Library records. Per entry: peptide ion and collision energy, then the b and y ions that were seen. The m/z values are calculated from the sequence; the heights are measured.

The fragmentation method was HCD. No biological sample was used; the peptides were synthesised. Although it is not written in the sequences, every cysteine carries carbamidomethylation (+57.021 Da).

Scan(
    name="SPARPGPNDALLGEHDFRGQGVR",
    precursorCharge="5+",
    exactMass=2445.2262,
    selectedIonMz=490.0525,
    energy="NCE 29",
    mz=[175.119, 185.092, 206.619, 357.853, 410.233, 412.230, 419.874, 457.569, 467.746, 482.236, 495.264, 518.943, 536.276, 538.778, 557.285, 566.305, 600.797, 629.308, 679.008, 685.850, 742.392, 777.400, 777.910, 819.458, 835.424, 892.445],
    height=[5, 5, 3, 9, 35, 3, 6, 18, 12, 6, 17, 4, 26, 2, 2, 19, 10, 100, 3, 74, 25, 2, 7, 3, 2, 10],
    assignment=["y1", "b2", "b4^2", "y9^3", "y7^2", "b4", "y11^3", "y12^3", "y8^2", "b10^2", "y13^3", "y14^3", "y9^2", "b11^2", "y15^3", "b6", "y10^2", "y11^2", "y19^3", "y12^2", "y13^2", "b8", "y14^2", "y7", "y15^2", "y16^2"]
)

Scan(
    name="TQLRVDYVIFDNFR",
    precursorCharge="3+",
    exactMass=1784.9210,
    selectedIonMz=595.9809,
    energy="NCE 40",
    mz=[175.119, 230.114, 250.153, 322.187, 357.201, 436.230, 499.299, 551.257, 698.326, 713.394, 722.373, 778.915, 811.410, 876.457, 910.478, 975.526],
    height=[49, 10, 2, 9, 7, 66, 5, 42, 88, 100, 4, 5, 52, 73, 7, 30],
    assignment=["y1", "b2", "b4^2", "y2", "b6^2", "y3", "b4", "y4", "y5", "b6", "y11^2", "y12^2", "y6", "b7", "y7", "b8"]
)

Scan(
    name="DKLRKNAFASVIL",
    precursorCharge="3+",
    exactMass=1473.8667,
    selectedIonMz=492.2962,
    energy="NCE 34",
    mz=[132.102, 244.129, 245.186, 357.213, 413.748, 487.283, 513.314, 522.801, 566.317, 615.851, 649.392, 672.393, 755.452, 826.489, 973.558, 1044.595, 1131.627, 1230.695],
    height=[100, 8, 23, 3, 8, 15, 5, 33, 82, 91, 3, 8, 4, 10, 8, 12, 4, 5],
    assignment=["y1", "b2", "y2", "b3", "b7^2", "b8^2", "b4", "b9^2", "b10^2", "b11^2", "y6", "b12^2", "b6", "b7", "b8", "b9", "b10", "b11"]
)

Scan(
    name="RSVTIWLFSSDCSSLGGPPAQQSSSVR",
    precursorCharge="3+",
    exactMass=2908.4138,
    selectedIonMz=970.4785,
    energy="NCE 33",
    mz=[175.119, 274.187, 343.209, 361.219, 428.756, 444.257, 448.251, 480.249, 502.290, 528.775, 535.283, 545.806, 557.341, 642.339, 663.342, 743.420, 791.401, 856.504, 862.438, 959.490, 1003.572, 1056.543, 1090.604, 1113.565, 1170.586, 1177.636, 1283.670, 1292.663, 1370.702, 1457.734, 1539.726, 1626.758, 1796.864, 1853.885],
    height=[16, 4, 5, 6, 4, 5, 8, 14, 2, 100, 17, 3, 25, 2, 19, 34, 19, 43, 13, 41, 27, 59, 7, 29, 76, 6, 10, 15, 9, 3, 2, 5, 5, 11],
    assignment=["y1", "y2", "b3", "y3", "b7^2", "b4", "y4", "y9^2", "b8^2", "y10^2", "y5", "b9^2", "b5", "y13^2", "y6", "b6", "y7", "b7", "y8", "y9", "b8", "y10", "b9", "y11", "y12", "b10", "y13", "b11", "y14", "y15", "b13", "b14", "b16", "b17"]
)

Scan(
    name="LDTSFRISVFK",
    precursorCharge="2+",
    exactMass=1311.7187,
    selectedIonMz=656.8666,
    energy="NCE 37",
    mz=[147.113, 229.118, 294.181, 330.166, 360.687, 393.250, 448.771, 460.745, 480.282, 542.811, 564.266, 593.366, 600.325, 720.367, 749.467, 833.452, 896.535, 920.484, 983.567, 1019.552, 1084.615, 1166.620, 1199.642],
    height=[100, 52, 79, 7, 2, 6, 1, 2, 10, 26, 1, 5, 7, 24, 8, 6, 15, 49, 29, 52, 39, 16, 38],
    assignment=["y1", "b2", "y2", "b3", "b6^2", "y3", "y7^2", "b8^2", "y4", "y9^2", "b5", "y5", "y10^2", "b6", "y6", "b7", "y7", "b8", "y8", "b9", "y9", "b10", "y10"]
)

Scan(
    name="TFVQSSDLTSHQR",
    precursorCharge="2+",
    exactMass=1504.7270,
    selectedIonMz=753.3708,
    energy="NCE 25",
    mz=[175.119, 249.123, 303.178, 348.192, 440.236, 476.250, 515.749, 527.268, 563.282, 579.779, 628.316, 629.313, 702.847, 741.400, 765.341, 856.427, 878.425, 943.459, 979.473, 1030.491, 1158.550, 1203.564, 1257.618, 1331.623],
    height=[5, 64, 14, 24, 9, 10, 5, 20, 5, 33, 21, 100, 14, 20, 7, 18, 3, 38, 1, 81, 53, 5, 24, 4],
    assignment=["y1", "b2", "y2", "b3", "y3", "b4", "y9^2", "y4", "b5", "y10^2", "y5", "y11^2", "y12^2", "y6", "b7", "y7", "b8", "y8", "b9", "y9", "y10", "b11", "y11", "b12"]
)

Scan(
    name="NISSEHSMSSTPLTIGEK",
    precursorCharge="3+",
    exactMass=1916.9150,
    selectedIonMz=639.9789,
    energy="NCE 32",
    mz=[147.113, 228.134, 315.166, 333.177, 379.226, 429.750, 446.261, 547.309, 660.393, 668.300, 686.314, 694.348, 755.332, 757.445, 758.869, 802.385, 845.901, 858.493, 902.443, 945.525, 973.404, 1032.557, 1163.598, 1250.630],
    height=[15, 32, 4, 31, 39, 2, 15, 30, 11, 2, 2, 19, 5, 87, 6, 9, 100, 9, 5, 14, 3, 20, 15, 17],
    assignment=["y1", "b2", "b3", "y3", "y7^2", "y8^2", "y4", "y5", "y6", "b6", "b13^2", "y13^2", "b7", "y7", "y14^2", "y15^2", "y16^2", "y8", "y17^2", "y9", "b9", "y10", "y11", "y12"]
)

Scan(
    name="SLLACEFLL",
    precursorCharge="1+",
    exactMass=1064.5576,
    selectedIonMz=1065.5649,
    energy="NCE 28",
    mz=[201.123, 245.186, 314.207, 385.245, 392.254, 521.297, 545.275, 674.318, 681.328, 752.365, 821.386, 934.470],
    height=[34, 12, 70, 58, 8, 5, 28, 66, 20, 5, 100, 31],
    assignment=["b2", "y2", "b3", "b4", "y3", "y4", "b5", "b6", "y5", "y6", "b7", "b8"]
)

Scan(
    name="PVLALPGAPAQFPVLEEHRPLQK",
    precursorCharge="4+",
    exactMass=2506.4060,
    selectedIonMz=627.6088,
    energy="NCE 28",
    mz=[147.113, 197.128, 275.171, 310.213, 381.250, 389.738, 449.258, 454.259, 485.308, 494.334, 498.281, 518.780, 540.967, 564.646, 575.322, 596.997, 620.676, 624.857, 648.408, 672.034, 673.383, 709.729, 719.445, 746.917, 778.468, 810.946, 846.465, 887.535, 894.991, 907.511, 930.510, 959.021, 1007.547, 1015.594, 1036.553, 1149.637, 1162.662, 1345.759],
    height=[1, 4, 1, 5, 17, 1, 6, 1, 2, 24, 3, 1, 1, 1, 3, 100, 4, 2, 23, 10, 45, 1, 28, 23, 2, 17, 13, 2, 38, 1, 1, 2, 2, 4, 1, 1, 1, 2],
    assignment=["y1", "b2", "y2", "b3", "b4", "y6^2", "y11^3", "y7^2", "y4", "b5", "y12^3", "y8^2", "y13^3", "y14^3", "y9^2", "y15^3", "y16^3", "y10^2", "b7", "y18^3", "y11^2", "y19^3", "b8", "y12^2", "y6", "y13^2", "y14^2", "b10", "y15^2", "y7", "y16^2", "y17^2", "y18^2", "b11", "y8", "y9", "b12", "y11"]
)

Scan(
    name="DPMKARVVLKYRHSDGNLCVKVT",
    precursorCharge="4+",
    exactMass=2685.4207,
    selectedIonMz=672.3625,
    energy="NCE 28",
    mz=[110.071, 120.066, 213.087, 219.134, 347.229, 449.252, 599.658, 606.328, 618.665, 656.679, 694.374, 747.717, 780.740, 781.774, 823.439, 825.454, 838.930, 895.473, 984.515, 1041.057, 1170.607],
    height=[24, 53, 22, 42, 33, 13, 44, 19, 21, 48, 67, 100, 94, 34, 36, 29, 14, 17, 30, 19, 13],
    assignment=["imm(H)", "y1", "b2", "y2", "y3", "b8^2", "b15^3", "y5", "b16^3", "b17^3", "b18^3", "b19^3", "b20^3", "y20^3", "b21^3", "y21^3", "y14^2", "y15^2", "b17^2", "b18^2", "b20^2"]
)

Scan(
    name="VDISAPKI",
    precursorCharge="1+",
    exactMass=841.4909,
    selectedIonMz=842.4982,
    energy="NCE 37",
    mz=[215.103, 260.197, 328.187, 357.250, 415.219, 428.287, 515.319, 628.403],
    height=[30, 56, 8, 100, 8, 12, 8, 7],
    assignment=["b2", "y2", "b3", "y3", "b4", "y4", "y5", "y6"]
)